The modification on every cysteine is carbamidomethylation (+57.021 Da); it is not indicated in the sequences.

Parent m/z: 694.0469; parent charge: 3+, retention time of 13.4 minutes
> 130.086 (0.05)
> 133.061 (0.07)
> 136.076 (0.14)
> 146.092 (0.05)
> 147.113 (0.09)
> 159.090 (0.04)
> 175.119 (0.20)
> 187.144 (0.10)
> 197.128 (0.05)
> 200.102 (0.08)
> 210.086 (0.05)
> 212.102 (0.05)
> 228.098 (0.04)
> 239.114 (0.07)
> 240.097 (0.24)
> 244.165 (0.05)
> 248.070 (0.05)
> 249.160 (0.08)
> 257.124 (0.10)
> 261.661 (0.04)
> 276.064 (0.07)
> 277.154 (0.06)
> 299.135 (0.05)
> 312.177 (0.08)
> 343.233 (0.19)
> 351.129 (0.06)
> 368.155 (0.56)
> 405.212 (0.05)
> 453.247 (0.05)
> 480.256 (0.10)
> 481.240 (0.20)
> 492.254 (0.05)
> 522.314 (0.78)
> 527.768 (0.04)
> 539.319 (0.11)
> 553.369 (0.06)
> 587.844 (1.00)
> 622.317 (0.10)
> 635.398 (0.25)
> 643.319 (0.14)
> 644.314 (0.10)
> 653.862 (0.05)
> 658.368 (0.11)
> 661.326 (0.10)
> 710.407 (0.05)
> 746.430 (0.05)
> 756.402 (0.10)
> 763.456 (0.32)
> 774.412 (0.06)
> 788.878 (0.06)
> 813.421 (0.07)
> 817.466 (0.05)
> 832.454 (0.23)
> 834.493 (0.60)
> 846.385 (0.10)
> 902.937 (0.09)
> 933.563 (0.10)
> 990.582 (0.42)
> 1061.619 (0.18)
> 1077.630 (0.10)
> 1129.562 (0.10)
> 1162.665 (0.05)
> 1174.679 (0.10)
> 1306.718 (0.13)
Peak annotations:
- 175.119: y(1) +R
- 312.177: y(2) +H
- 522.314: y(4) +PL
- 261.661: y(4)++
- 635.398: y(5) +L
- 763.456: y(6) +Q
- 834.493: y(7) +A
- 933.563: y(8) +V
- 990.582: y(9) +G
- 1061.619: y(10) +A
- 1162.665: y(11) +T
- 1306.718: y(13) +GS
- 653.862: y(13)++
- 710.407: y(14)++ +I
- 257.124: b(2) +QQ
- 661.326: b(5) +QLY
- 774.412: b(6) +I
- 746.430: y(6)-NH3
- 817.466: y(7)-NH3
- 239.114: b(2)-H2O
- 240.097: b(2)-NH3
- 368.155: b(3)-NH3
- 480.256: b(4)-H2O
- 481.240: b(4)-NH3
- 643.319: b(5)-H2O
- 756.402: b(6)-H2O
- 813.421: b(7)-H2O
- 1129.562: b(11)-H2O
- 200.102: internal AQ
- 249.160: internal LY-CO
- 277.154: internal LY
- 405.212: internal QLY
- 136.076: Imm-Y
Top hit: QQQLYIGSTAGVAQLPLHR
Match confidence: 0.99
Alternatives: nothing close
PTMs: none; Mass error: -1.8 ppm; Intensity explained: 62%; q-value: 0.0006; Protein's organism: Homo sapiens; Stretches of unproven order: Q3-Y5, G7-S8, P16-L17
Probable second peptide in the scan: TIPPEANIPIPVK (2+, m/z 694.91): y(1) 147.113, y(3) 343.233, y(5) 553.369, y(10) 1077.630, y(11) 1174.679

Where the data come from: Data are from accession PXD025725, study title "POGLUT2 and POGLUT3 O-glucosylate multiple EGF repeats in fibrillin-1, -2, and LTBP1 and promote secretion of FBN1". Species: Homo sapiens. The study maps O-glucosylation of EGF repeats on fibrillin-1, fibrillin-2 and LTBP1 by the O-glucosyltransferases POGLUT2 and POGLUT3. Endogenous FBN1 immunoprecipitated from primary dermal fibroblast medium and recombinant protein fragments expressed in wild-type or POGLUT2/3 double-knockout HEK293T cells were digested and analysed by LC-MS/MS to find and quantify modified peptides. Sample conditions: strain: HEK293T; material: recombinant protein purified from conditioned medium; genotype: wild type; protein: FBN1 N-terminal fragment. Protein digestion was performed with trypsin. Precursors were fragmented using HCD; instrument: Q Exactive.